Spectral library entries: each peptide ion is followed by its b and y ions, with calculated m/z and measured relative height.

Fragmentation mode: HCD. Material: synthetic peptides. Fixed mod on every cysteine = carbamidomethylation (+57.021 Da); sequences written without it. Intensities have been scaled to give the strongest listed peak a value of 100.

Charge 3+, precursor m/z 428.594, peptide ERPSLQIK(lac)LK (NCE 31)
<peaks>
147.113 = 47 y1+
192.106 = 6 b3++
230.660 = 1 y3++
235.622 = 4 b4++
260.197 = 53 y2+
286.151 = 17 b2+
287.202 = 10 y4++
292.164 = 9 b5++
351.231 = 1 y5++
356.193 = 14 b6++
460.313 = 99 y3+
470.236 = 100 b4+
512.793 = 5 b8++
573.397 = 70 y4+
583.320 = 54 b5+
701.456 = 24 y5+
711.378 = 32 b6+
814.540 = 1 y6+
824.462 = 7 b7+
901.572 = 1 y7+
</peaks>

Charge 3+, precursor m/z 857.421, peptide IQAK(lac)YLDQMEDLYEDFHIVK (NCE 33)
<peaks>
147.113 = 41 y1+
242.150 = 100 b2+
246.181 = 25 y2+
313.187 = 40 b3+
359.265 = 19 y3+
395.229 = 6 b6++
452.742 = 5 b7++
496.324 = 41 y4+
513.303 = 30 b4+
525.766 = 10 y8++
643.393 = 46 y5+
676.366 = 44 b5+
758.420 = 34 y6+
789.451 = 18 b6+
833.893 = 6 y13++
887.462 = 73 y7+
904.477 = 7 b7+
1032.536 = 21 b8+
1050.526 = 92 y8+
1129.538 = 6 y17++
1163.577 = 41 b9+
1163.609 = 41 y9+
1278.636 = 58 y10+
1407.646 = 61 b11+
1407.679 = 61 y11+
1538.720 = 32 y12+
1666.778 = 8 y13+
1781.805 = 19 y14+
1894.889 = 8 y15+
</peaks>

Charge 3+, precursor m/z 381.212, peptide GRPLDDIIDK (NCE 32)
<peaks>
147.113 = 80 y1+
188.116 = 12 y3++
214.130 = 23 b2+
262.140 = 77 y2+
270.150 = 13 b5++
302.171 = 4 y5++
311.183 = 6 b3+
327.664 = 4 b6++
375.224 = 100 y3+
424.267 = 25 b4+
464.753 = 2 y8++
488.308 = 15 y4+
498.261 = 7 b9++
539.294 = 26 b5+
603.335 = 14 y5+
654.321 = 93 b6+
718.362 = 4 y6+
767.405 = 7 b7+
928.499 = 1 y8+
</peaks>